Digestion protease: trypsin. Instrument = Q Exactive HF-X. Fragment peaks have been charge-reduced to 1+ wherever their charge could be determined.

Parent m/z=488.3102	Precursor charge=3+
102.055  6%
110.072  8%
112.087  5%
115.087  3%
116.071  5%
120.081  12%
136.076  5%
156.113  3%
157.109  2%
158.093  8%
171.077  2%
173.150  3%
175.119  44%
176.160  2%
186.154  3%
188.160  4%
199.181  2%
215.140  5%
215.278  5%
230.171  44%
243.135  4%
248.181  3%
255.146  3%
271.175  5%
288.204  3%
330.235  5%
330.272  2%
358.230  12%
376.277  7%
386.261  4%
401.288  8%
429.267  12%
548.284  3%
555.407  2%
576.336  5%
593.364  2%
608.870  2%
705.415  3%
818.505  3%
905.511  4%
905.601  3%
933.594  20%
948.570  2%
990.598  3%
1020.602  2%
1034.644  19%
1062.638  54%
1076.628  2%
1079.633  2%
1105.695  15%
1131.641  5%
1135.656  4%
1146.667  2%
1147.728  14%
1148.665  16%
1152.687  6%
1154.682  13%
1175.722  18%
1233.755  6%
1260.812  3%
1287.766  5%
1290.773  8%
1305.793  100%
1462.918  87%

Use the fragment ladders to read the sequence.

For precursor m/z 488.3102 and charge 3+: neutral mass 1461.909 Da.

y series, C-terminal end first, starting from the mass of water plus a proton (19.018):
y1 175.119: +156.101 = R
y2 288.204: +113.085 = L/I
y3 401.288: +113.084 = L/I
y? 1105.695: +704.407 = residues not identified by this step
Interval from the last y ion to the full peptide (MH+): 357.22 = Q with the terminal +229.16

b ions, from the N-terminus, starting at a proton (1.007):
b1 358.230: +357.223 = Q with the terminal +229.16
b2 429.267: +71.037 = A
b3 576.336: +147.069 = F
b4 933.594: +357.258 = K(+229.16)
b5 1062.638: +129.044 = E
b6 1175.722: +113.084 = L/I
From the last b ion up to MH+ less water: 269.18 = maybe L/I + R; order not shown

Calculated mass 1461.907 Da; matched peptide (tmt)-QAFK(tmt)ELLR. Note that the steps do not separate L from I.

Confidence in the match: near certain
Labelled peaks: precursor 1462.92; b5 1062.64; y1 175.12; cleaved tag 230.17; b4 933.59; a5 1034.64; b6 1175.72; y7 1105.70; a6 1147.73; imm F 120.08; b1 358.23; b2 429.27; y1-NH3 158.09; y3 401.29; imm E 102.06; a1 330.24; y2-NH3 271.18; imm R-NH3 112.09; b3 576.34; a4 905.60; y2 288.20; int. AFK(tmt)E 705.42; y1-H2O 157.11